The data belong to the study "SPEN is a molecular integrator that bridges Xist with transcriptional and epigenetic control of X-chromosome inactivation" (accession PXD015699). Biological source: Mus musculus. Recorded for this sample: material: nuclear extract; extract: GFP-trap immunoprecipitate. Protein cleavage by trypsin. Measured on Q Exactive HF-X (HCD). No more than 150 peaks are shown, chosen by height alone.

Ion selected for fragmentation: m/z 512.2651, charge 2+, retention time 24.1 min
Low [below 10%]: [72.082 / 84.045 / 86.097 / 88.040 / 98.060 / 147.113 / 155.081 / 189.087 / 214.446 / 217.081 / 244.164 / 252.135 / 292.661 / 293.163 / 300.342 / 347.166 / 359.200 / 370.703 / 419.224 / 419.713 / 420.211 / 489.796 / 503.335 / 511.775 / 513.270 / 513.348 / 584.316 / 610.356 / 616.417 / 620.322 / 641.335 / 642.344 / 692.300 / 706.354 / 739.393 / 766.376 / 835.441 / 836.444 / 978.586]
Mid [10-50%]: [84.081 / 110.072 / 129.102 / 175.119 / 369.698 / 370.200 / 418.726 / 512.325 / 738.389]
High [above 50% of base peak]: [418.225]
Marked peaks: {"175.119": "y1 +R", "584.316": "y5", "292.661": "y5^2", "641.335": "y6 +G", "738.389": "y7 +P", "369.698": "y7^2", "835.441": "y8 +P", "418.225": "y8^2", "189.087": "b2 +ST", "155.081": "internal-PG", "252.135": "internal-PPG", "293.163": "y5^2 M+1", "370.200": "y7^2 M+1", "370.703": "y7^2 M+2", "418.726": "y8^2 M+1", "419.224": "y8^2 M+2", "642.344": "y6 M+1", "739.393": "y7 M+1", "836.444": "y8 M+1"}
Proposed sequence: STPPGPPNTR [very strong, 99%]
Modifications: none
Molecular formula: C43H70N14O15
Theoretical neutral mass: 1022.5145 Da
Error: +1.1 ppm
Share of listed intensity explained: 65%
Protein's organism: Mus musculus
Residues the ladder does not order: S1-T2, P6-T9